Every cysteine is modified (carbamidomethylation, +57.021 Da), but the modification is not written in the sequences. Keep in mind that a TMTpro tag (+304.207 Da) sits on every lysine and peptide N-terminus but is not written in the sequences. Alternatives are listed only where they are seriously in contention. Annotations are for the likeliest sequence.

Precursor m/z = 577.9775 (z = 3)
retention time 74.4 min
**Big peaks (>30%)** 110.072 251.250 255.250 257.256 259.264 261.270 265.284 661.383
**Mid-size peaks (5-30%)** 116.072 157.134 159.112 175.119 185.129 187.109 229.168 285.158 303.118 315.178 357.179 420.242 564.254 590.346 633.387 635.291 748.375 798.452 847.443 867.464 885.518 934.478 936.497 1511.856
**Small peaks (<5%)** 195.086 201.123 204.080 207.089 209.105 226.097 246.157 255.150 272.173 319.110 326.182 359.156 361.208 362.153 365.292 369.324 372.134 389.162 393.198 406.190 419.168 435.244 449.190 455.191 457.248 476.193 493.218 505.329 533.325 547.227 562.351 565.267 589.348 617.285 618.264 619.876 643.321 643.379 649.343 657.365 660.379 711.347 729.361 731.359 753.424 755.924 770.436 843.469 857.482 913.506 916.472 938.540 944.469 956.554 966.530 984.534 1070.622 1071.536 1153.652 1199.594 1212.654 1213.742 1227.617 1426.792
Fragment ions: 175.12 y1, 246.16 y2, 406.19 y3, 493.22 y4, 564.25 y5, 635.29 y6, 748.38 y7, 847.44 y8, 934.48 y9, 1071.54 y10, 1199.59 y12, 420.24 b1, 533.33 b2, 590.35 b3, 661.38 b4, 798.45 b5, 984.53 b7, 389.16 y3-NH3, 195.09 y3-NH3^2, 476.19 y4-NH3, 547.23 y5-NH3, 617.29 y6-H2O, 618.26 y6-NH3, 731.36 y7-NH3, 916.47 y9-H2O, 643.38 b4-H2O, 867.46 b6-H2O, 966.53 b7-H2O, 505.33 a2, 562.35 a3, 633.39 a4, 956.55 a7, 157.13 internal LA-CO, 159.11 internal SV-CO, 185.13 internal LA, 187.11 internal SV, 209.11 internal AH, 110.07 immonium H
Match: DLGAHSVLAASCAR
How sure: 99%
Also possible: none
Modifications: only the fixed ones | Chemical formula: C66[13C]7H123N21[15N]2O23S | Share of listed intensity explained: 50% | Bond coverage: 13 of 13 | Source protein: Protein THEM6 (Them6, G3I916) | Order taken from the database: none

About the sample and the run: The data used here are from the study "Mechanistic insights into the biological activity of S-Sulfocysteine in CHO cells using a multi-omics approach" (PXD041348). The sample under study is from Cricetulus griseus. Conditions of this sample: run type: fraction series; strain: CHO-K1 GS; material: cells; extract: tryptic peptides, high pH reversed-phase fraction; fraction: fraction 3. The digest was prepared with trypsin. Instrument | timsTOF Pro.